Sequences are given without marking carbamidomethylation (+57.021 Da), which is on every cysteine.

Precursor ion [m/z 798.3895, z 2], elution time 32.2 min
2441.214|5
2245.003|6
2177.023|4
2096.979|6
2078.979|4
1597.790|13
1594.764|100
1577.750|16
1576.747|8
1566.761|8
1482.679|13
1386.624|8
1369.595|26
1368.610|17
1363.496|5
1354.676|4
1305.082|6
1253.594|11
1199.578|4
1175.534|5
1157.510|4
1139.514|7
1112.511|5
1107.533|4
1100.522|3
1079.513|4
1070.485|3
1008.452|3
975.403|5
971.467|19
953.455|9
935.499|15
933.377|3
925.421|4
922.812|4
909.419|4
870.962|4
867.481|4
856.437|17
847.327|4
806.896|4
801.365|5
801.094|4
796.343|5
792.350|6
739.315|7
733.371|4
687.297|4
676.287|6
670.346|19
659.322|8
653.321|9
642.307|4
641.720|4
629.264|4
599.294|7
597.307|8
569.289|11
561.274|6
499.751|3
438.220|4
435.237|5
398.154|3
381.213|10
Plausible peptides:
* LLDN[Ammonia-loss]WDSVTSTFSK (unlikely)
Annotated peaks:
381.213 → y3
569.289 → y5
670.346 → y6
856.437 → y8
971.467 → y9
1369.595 → y12
1482.679 → y13
653.321 → y6-17
953.455 → y9-18
1139.514 → y10-18
676.287 → y12-18^2+

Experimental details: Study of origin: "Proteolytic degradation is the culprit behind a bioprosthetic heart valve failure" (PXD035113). Material from Homo sapiens was analysed. Digestion: trypsin. The instrument in this experiment was maXis.